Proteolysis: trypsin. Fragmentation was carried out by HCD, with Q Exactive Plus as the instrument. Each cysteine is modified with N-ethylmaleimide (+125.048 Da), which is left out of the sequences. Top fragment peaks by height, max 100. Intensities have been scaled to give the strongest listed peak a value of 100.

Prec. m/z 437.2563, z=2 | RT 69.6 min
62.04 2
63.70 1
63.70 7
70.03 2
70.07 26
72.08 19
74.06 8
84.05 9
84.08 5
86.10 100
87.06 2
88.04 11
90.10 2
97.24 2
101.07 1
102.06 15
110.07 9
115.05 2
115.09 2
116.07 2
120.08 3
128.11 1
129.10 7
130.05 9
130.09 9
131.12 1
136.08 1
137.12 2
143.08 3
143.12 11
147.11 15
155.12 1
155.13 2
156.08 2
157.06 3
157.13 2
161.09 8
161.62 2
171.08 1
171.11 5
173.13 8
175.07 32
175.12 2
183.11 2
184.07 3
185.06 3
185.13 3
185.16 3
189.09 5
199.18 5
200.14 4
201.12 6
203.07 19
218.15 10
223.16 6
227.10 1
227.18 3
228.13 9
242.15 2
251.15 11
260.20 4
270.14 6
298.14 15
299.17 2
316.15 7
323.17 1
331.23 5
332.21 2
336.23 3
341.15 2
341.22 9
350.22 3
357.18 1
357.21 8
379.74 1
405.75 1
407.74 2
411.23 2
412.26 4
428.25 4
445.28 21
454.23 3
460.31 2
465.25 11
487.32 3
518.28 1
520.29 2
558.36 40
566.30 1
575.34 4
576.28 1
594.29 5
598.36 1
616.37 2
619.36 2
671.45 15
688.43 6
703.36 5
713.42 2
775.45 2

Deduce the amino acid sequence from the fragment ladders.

Precursor (2+) at m/z 437.2563: neutral mass 872.498 Da.

With water plus a proton (19.018) as the starting point, the y ladder from the C-terminus reads:
y1 147.11: +128.09 = K
y2 218.15: +71.04 = A
y3 331.23: +113.08 = L/I
y4 445.28: +114.05 = N
y5 558.36: +113.08 = L/I
y6 671.45: +113.09 = L/I
MH+ minus the last y ion: 202.06 = a gap that could be D + S

The b ions, taken from the N-terminus, build up from a proton (1.007):
b2 203.07: +202.06 = a gap that could be A + M, or D + S
b3 316.15: +113.08 = L/I

Sequence with mass gaps: <202.06>LLNLAK. Mass does not tell L from I, so L stands for either.

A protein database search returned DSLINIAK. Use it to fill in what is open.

DS weighs 202.059, for the gap of 202.06.
Peptide mass: 872.497 Da (calculated).

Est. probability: 99%
Ion assignments: 86.10: L/I immonium | 558.36: y5 | 175.07: a2 | 445.28: y4 | 203.07: b2 | 147.11: y1 | 671.45: y6 | 298.14: b3-H2O | 88.04: a1 | 218.15: y2 | 130.09: y1-NH3 | 228.13: IN internal | 341.22: LIN internal | 129.10: y1-H2O | 316.15: b3 | 201.12: y2-NH3 | 84.08: K-NH3 immonium | 331.23: y3 | 199.18: LI-CO internal | 200.14: y2-H2O | 412.26: INIA internal | 428.25: precursor-H2O(2+) | 185.06: b2-H2O | 336.23: y6(2+) | 227.18: LI internal | 185.13: IA internal | 157.13: IA-CO internal | 87.06: N immonium | 299.17: NIA internal | 411.23: b4-H2O | 379.74: y7(2+)